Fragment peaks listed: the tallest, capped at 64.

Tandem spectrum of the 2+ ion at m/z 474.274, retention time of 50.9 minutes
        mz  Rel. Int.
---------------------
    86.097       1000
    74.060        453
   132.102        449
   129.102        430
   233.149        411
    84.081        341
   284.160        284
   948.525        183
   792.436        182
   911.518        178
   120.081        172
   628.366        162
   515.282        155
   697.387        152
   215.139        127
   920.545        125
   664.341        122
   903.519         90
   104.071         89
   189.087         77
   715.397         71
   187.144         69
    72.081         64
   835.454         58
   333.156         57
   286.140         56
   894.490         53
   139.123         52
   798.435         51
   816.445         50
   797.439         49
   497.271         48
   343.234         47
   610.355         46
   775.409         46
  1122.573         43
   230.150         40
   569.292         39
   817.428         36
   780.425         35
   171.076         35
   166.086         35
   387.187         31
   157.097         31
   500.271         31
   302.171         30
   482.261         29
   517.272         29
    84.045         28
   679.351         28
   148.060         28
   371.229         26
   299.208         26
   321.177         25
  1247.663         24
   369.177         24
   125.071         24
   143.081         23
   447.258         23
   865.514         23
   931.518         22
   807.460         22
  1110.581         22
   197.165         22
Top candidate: KTIGDLSTL, probability 0.99
Mods: none
Theoretical neutral mass: 946.5335 Da
Share of listed intensity explained: 56%
Neutral mass: 946.533 Da
Order not fixed by the main ion series: K1-T2, G4-D5
Fragment matches:
132.10  y1
233.15  y2
230.15  b2
343.23  b3
515.28  b5
628.37  b6
715.40  b7
816.45  b8
215.14  y2-H2O
302.17  y3-H2O
497.27  b5-H2O
610.36  b6-H2O
697.39  b7-H2O
798.44  b8-H2O
171.08  int. ST-H2O
189.09  int. ST
286.14  int. IGD
387.19  int. TIGD
74.06  imm. T
84.08  imm. K-NH3
86.10  imm. L/I
Probably co-isolated: GVKFRNDL/2 at m/z 474.77, with b2 157.10, y4 517.27, y5 664.34, y6 792.44, b7 817.43

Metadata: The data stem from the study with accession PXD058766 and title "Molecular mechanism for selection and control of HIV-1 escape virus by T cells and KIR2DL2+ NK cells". Species listed for the study: Homo sapiens and Human immunodeficiency virus 1. Sample details: strain: CD4.221-C*12:02; material: B lymphoblastoid cells; treatment: HIV-1 NL4-3 PolV472A infection; genotype: virus Pol V472A mutant; time: 3 days post infection; extract: HLA class I peptides (W6/32 immunoprecipitation); fraction: odd fraction pool. Note that the peptides were measured with no protease digestion. The instrument used was Q Exactive HF.